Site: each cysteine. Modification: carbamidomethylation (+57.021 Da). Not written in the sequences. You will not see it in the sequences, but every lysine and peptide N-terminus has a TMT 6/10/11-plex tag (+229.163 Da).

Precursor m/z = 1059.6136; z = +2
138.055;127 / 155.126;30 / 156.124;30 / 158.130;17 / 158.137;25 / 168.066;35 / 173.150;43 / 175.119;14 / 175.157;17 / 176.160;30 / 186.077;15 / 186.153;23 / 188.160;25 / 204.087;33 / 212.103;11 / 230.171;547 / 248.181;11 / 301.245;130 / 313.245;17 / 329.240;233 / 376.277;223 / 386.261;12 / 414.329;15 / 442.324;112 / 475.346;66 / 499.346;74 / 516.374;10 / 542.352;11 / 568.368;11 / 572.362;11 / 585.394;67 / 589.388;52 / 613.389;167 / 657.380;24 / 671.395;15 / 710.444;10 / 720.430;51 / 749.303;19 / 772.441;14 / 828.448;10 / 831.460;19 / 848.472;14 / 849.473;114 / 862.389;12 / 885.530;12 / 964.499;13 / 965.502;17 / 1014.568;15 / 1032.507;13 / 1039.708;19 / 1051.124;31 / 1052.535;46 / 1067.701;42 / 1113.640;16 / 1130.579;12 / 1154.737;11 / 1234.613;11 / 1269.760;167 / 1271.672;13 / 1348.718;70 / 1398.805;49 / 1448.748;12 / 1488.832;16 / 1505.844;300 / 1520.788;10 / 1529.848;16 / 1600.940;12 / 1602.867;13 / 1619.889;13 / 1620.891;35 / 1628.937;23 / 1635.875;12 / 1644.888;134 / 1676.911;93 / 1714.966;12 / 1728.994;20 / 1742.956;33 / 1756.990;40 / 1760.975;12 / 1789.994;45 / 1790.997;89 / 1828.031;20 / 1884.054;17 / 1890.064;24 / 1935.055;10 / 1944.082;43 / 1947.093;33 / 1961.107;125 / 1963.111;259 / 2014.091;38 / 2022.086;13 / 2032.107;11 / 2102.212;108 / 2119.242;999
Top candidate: VLGNPKSDEMNVK
Certainty: firm
Modifications: only the fixed ones | Theoretical neutral mass: 2117.2123 Da | Precursor error: +0.2 ppm | Intensity explained: 49% | Protein match: Myosin light polypeptide 6 (MYL6, P60660) | Measured neutral mass: 2117.213 Da | Residues whose order the peaks leave open: none
Ion assignments: 376.277 y1 +K | 475.346 y2 +V | 589.388 y3 +N | 720.430 y4 +M | 849.473 y5 +E | 964.499 y6 +D | 1505.844 y9 +PKS | 1619.889 y10 +N | 1676.911 y11 +G | 1789.994 y12 +L | 329.240 b1 +V | 442.324 b2 +L | 499.346 b3 +G | 613.389 b4 +N | 710.444 b5 +P | 1067.701 b6 +K | 1154.737 b7 +S | 1269.760 b8 +D | 1398.805 b9 +E | 1529.848 b10 +M | 1742.956 b12 +NV | 572.362 y3-NH3 | 831.460 y5-H2O | 1602.867 y10-NH3 | 301.245 a1 | 414.329 a2 | 585.394 a4 | 1039.708 a6 | 1714.966 a12 | 542.352 int. PKS | 657.380 int. PKSD | 230.171 cleaved tag | 1790.997 y12 13C

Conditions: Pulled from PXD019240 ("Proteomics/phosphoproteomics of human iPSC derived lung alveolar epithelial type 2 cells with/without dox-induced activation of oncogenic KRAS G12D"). Biological source: Homo sapiens. Sample details: strain: iPSC line with NKX2-1 GFP and SFTPC tdTomato reporters; material: iPSC-derived alveolar epithelial type 2 cells; genotype: doxycycline-inducible KRAS G12D in AAVS1; extract: whole proteome; tmt mix: doxycycline vs vehicle. Enzyme used for proteolysis: trypsin. Measurements were performed with Q Exactive HF-X as the instrument. Peaks come from MaxQuant's processed lists, in which most multiply charged fragments are given as 1+.